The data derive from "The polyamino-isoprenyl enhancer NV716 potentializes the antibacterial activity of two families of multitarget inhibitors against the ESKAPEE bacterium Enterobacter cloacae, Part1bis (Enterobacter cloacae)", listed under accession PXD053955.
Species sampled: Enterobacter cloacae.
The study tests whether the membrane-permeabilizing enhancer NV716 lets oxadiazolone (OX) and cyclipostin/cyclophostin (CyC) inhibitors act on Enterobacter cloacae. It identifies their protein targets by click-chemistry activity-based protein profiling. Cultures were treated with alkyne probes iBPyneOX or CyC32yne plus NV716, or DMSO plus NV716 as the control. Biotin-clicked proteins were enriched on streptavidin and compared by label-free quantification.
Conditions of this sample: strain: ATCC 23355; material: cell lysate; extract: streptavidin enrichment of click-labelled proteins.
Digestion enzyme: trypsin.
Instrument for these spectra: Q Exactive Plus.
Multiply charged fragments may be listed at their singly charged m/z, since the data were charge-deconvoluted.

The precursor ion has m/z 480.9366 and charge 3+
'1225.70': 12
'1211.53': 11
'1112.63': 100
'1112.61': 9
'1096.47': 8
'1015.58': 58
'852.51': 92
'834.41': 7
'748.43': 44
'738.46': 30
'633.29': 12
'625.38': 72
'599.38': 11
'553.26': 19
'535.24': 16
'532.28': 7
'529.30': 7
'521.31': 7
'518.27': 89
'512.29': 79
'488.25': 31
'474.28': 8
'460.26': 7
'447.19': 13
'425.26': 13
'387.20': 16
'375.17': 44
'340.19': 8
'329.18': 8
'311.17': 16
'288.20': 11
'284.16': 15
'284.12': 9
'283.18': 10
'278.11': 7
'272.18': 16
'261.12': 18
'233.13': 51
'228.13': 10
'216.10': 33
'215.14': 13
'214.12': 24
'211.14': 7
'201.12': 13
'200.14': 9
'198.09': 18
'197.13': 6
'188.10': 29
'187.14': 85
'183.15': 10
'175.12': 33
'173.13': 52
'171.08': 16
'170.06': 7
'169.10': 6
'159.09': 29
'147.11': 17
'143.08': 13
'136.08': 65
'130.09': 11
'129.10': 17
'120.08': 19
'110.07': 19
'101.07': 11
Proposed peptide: NTLPYNLLSHIR
Estimated confidence: high
Modified residues: none
Formula: C65H105N19O18
Calculated monoisotopic mass: 1439.7885 Da
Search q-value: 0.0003
Taxon: Enterobacter cloacae
Peak annotations: 110.07: H immonium; 136.08: Y immonium; 173.13: int. LS-CO; 175.12: y_1; 183.15: int. LP-CO; 187.14: int. TL-CO; 188.10: a_2; 197.13: int. TL-H2O; 198.09: b_2-H2O; 200.14: int. NL-CO; 201.12: int. LS; 211.14: int. LP; 215.14: int. TL; 216.10: b_2; 228.13: int. NL; 233.13: int. PY-CO; 261.12: int. PY; 278.11: int. YN; 288.20: y_2; 311.17: b_3-H2O; 329.18: b_3; 375.17: int. PYN; 425.26: y_3; 488.25: int. LPYN; 512.29: y_4; 625.38: y_5; 738.46: y_6; 852.51: y_7; 1015.58: y_8; 1112.63: y_9; 1225.70: y_10